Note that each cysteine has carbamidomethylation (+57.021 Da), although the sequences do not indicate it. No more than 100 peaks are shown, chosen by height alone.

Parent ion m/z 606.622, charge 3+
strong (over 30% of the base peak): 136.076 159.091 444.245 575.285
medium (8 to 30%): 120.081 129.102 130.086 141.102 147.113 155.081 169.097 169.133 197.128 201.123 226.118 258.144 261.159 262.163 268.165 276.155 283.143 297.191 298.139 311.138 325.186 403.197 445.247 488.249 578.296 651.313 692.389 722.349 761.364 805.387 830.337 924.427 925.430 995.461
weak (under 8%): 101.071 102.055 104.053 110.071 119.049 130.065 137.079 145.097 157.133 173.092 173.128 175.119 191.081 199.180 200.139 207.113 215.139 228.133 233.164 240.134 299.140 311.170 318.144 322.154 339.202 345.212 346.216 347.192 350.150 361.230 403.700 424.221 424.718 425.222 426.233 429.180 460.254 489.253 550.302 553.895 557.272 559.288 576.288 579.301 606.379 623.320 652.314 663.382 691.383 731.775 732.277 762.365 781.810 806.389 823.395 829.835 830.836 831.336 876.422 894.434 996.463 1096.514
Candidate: PAGVYYATAYWMPAEK
Reliability: 0.99
Alternative assignments: none
Theoretical neutral mass: 1816.8494 Da
Bonds covered: 14 of 15
Organism: Homo sapiens
Precursor neutral mass: 1816.844 Da
Stretches of unproven order: P1-A2
Fragment ions:
102.055,imm E
104.053,imm M
129.102,y1-H2O
130.086,y1-NH3
136.076,imm Y
137.079,imm Y 13C
141.102,a2
145.097,internal AT-CO
147.113,y1
155.081,internal AT-H2O
159.091,imm W
169.097,b2
173.092,internal AT
226.118,b3
228.133,internal AGV
258.144,y2-H2O
276.155,y2
297.191,a4
298.139,internal PAE
299.140,internal PAE 13C
322.154,internal YW-CO
325.186,b4
347.192,y3
350.150,internal YW
426.233,y4-H2O
429.180,internal MPAE
444.245,y4
445.247,y4 13C
460.254,a5
488.249,b5
489.253,b5 13C
557.272,y5-H2O
575.285,y5
576.288,y5 13C
623.320,a6
651.313,b6
652.314,b6 13C
722.349,b7
761.364,y6
762.365,y6 13C
805.387,b8-H2O
806.389,b8-H2O 13C
823.395,b8
876.422,b9-H2O
894.434,b9
924.427,y7
925.430,y7 13C
995.461,y8
996.463,y8 13C
1096.514,y9

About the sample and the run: This one is from Homo sapiens. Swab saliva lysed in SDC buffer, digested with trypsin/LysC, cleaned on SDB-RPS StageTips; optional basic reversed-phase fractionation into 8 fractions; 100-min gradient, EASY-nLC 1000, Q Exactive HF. Sample details: material: saliva; clinical group: healthy; fraction: 8. The peptides result from digestion with trypsin. The method of fragmentation was HCD.